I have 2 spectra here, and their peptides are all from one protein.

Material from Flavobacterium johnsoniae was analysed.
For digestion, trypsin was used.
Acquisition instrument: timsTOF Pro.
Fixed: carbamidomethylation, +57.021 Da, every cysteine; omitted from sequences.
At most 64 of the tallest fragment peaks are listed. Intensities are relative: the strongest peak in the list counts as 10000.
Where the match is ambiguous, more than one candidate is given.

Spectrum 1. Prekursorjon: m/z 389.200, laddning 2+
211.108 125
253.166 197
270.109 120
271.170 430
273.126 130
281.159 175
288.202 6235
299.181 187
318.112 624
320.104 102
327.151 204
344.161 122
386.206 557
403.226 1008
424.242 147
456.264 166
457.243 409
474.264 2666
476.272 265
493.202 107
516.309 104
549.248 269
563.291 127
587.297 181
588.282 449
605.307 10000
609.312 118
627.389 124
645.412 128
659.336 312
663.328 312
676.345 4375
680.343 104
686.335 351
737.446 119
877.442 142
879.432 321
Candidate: TAMADLR (prob. 0.99)
Explained peaks:
211.108 125 <unassigned>
253.166 197 <unassigned>
270.109 120 <unassigned>
271.170 430 <unassigned>
273.126 130 <unassigned>
281.159 175 <unassigned>
288.202 6235 <y2>
299.181 187 <unassigned>
318.112 624 <internal MAD>
320.104 102 <unassigned>
327.151 204 <unassigned>
344.161 122 <unassigned>
386.206 557 <y3-NH3>
403.226 1008 <y3>
424.242 147 <unassigned>
456.264 166 <y4-H2O>
457.243 409 <y4-NH3>
474.264 2666 <y4>
476.272 265 <unassigned>
493.202 107 <unassigned>
516.309 104 <unassigned>
549.248 269 <unassigned>
563.291 127 <unassigned>
587.297 181 <y5-H2O>
588.282 449 <y5-NH3>
605.307 10000 <y5>
609.312 118 <unassigned>
627.389 124 <unassigned>
645.412 128 <unassigned>
659.336 312 <unassigned>
663.328 312 <unassigned>
676.345 4375 <y6>
680.343 104 <unassigned>
686.335 351 <unassigned>
737.446 119 <unassigned>
877.442 142 <unassigned>
879.432 321 <unassigned>

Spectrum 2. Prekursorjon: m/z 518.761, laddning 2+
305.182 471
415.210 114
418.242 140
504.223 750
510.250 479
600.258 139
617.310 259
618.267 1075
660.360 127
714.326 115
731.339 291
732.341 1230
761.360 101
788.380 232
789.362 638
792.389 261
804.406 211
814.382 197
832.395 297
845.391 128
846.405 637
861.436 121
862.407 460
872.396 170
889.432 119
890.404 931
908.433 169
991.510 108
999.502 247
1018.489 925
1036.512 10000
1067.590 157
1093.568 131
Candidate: RTMDIDGTK (prob. 0.99)
Explained peaks:
305.182 471 <y3>
415.210 114 <unassigned>
418.242 140 <unassigned>
504.223 750 <b4>
510.250 479 <precursor-NH3++>
600.258 139 <unassigned>
617.310 259 <b5>
618.267 1075 <unassigned>
660.360 127 <unassigned>
714.326 115 <b6-H2O>
731.339 291 <unassigned>
732.341 1230 <b6>
761.360 101 <y7-H2O>
788.380 232 <unassigned>
789.362 638 <b7>
792.389 261 <unassigned>
804.406 211 <unassigned>
814.382 197 <unassigned>
832.395 297 <unassigned>
845.391 128 <unassigned>
846.405 637 <unassigned>
861.436 121 <unassigned>
862.407 460 <y8-H2O>
872.396 170 <b8-H2O>
889.432 119 <unassigned>
890.404 931 <b8>
908.433 169 <unassigned>
991.510 108 <unassigned>
999.502 247 <unassigned>
1018.489 925 <unassigned>
1036.512 10000 <precursor>
1067.590 157 <unassigned>
1093.568 131 <unassigned>

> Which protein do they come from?
Uncharacterized conserved protein (SAMN05444388_11022, A0A1M5SJA8).

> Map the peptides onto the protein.
TAMADLR (233-239), RTMDIDGTK (282-290).

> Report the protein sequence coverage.
They account for 16 of the protein's 540 residues (3%).